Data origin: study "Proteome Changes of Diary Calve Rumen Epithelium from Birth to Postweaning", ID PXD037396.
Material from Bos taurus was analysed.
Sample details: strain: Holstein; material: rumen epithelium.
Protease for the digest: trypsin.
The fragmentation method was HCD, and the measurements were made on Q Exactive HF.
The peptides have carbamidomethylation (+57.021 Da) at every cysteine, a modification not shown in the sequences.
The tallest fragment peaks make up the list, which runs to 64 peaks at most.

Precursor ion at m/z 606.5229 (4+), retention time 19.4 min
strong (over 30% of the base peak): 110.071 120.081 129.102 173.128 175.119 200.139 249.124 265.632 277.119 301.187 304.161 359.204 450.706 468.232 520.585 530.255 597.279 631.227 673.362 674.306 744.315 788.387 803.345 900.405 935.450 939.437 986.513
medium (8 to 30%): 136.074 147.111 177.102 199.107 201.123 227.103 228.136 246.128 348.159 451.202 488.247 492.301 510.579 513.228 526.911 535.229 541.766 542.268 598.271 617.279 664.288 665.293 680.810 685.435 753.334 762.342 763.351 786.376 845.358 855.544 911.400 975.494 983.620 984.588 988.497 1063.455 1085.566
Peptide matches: {"DDREDITHSYKYPEGSPEER": 0.99}
Share of listed intensity explained: 37%; Bonds covered: 13 of 19; Observed mass: 2422.062 Da
Identified fragments: 175.119 (y1); 304.161 (y2); 530.255 (y4); 265.632 (y4^2+); 617.279 (y5); 674.306 (y6); 803.345 (y7); 900.405 (y8); 450.706 (y8^2+); 1063.455 (y9); 526.911 (y13^3+); 631.227 (b5); 744.315 (b6); 845.358 (b7); 535.229 (b9^2+); 680.810 (b11^2+); 762.342 (b12^2+); 664.288 (b17^3+); 513.228 (y4-17); 753.334 (b12-18^2+); 110.071 (imm H); 136.074 (imm Y)